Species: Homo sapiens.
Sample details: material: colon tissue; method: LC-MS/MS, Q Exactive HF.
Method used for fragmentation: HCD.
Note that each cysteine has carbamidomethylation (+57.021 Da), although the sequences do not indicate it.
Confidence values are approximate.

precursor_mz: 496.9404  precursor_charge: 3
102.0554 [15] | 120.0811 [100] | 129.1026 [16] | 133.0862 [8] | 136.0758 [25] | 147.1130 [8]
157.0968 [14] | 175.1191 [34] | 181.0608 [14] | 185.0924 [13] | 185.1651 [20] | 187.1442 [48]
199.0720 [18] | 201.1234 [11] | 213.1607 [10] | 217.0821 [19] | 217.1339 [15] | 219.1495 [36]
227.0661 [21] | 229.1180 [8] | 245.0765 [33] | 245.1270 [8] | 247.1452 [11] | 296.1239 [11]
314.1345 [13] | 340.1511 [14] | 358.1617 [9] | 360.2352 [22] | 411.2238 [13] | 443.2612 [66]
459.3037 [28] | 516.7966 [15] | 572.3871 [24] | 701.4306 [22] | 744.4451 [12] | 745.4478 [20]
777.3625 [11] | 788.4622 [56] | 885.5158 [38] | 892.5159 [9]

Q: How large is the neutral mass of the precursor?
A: 1487.799 Da, obtained as 3 × (m/z − 1.00728).

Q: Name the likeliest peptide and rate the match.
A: EDLVFPSEIVGKR
Probability correct: 0.99

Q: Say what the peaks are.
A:
- a1, 102.0554
- immonium F, 120.0811
- internal VG-CO, 129.1026
- internal VG, 157.0968
- y1, 175.1191
- internal PS, 185.0924
- internal LV-CO, 185.1651
- internal DL-CO, 201.1234
- internal LV, 213.1607
- a2, 217.0821
- internal FP-CO, 217.1339
- internal VF-CO, 219.1495
- b2-H2O, 227.0661
- internal DL, 229.1180
- b2, 245.0765
- internal FP, 245.1270
- internal VF, 247.1452
- internal PSE-H2O, 296.1239
- internal PSE, 314.1345
- b3-H2O, 340.1511
- b3, 358.1617
- y3, 360.2352
- y8 2+, 443.2612
- y4, 459.3037
- y9 2+, 516.7966
- y5, 572.3871
- y6, 701.4306
- y7, 788.4622
- y8, 885.5158

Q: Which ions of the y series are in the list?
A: y1, y3, y4, y5, y6, y7, y8 and y9.

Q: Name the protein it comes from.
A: Small ribosomal subunit protein eS7 (RPS7, P62081), residues 131 to 143.

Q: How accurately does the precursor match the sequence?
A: Taking 496.9401 as the calculated m/z, the error equals +0.7 ppm.

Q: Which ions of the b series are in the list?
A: b2 and b3.